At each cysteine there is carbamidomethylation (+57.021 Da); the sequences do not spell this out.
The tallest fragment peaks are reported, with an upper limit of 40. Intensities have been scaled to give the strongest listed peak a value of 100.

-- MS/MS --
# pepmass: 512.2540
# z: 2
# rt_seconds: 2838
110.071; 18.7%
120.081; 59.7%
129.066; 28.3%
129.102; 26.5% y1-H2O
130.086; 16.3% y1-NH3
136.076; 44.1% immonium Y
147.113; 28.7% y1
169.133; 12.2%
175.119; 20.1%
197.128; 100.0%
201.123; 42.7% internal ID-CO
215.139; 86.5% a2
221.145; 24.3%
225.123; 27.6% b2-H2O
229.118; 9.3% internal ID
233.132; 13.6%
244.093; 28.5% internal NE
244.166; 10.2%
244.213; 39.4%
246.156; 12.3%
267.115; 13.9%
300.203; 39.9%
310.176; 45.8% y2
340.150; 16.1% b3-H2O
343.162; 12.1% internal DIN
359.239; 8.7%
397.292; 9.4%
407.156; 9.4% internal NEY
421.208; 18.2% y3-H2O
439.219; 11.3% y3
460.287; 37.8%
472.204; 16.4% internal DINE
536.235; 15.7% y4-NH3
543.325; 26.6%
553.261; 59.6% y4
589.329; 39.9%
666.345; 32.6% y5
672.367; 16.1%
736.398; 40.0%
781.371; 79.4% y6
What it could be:
* EIDINEYK - 0.99
Modifications: none; Molecular formula: C45H70N10O17; Mass error: +1.4 ppm; Share of listed intensity explained: 52%; Bond coverage: 6 of 7; Precursor neutral mass: 1022.493 Da; Order not shown by the fragments: E1-I2

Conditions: This sample is of Entamoeba histolytica HM-1:IMSS origin. Recorded for this sample: strain: HM-1:IMSS; material: trophozoites; genotype: HA-EhRacM overexpression; treatment: DSP crosslinking; medium: BIS medium; extract: anti-HA co-immunoprecipitation eluate. The proteins underwent trypsin digestion. Source instrument: Orbitrap Fusion Lumos.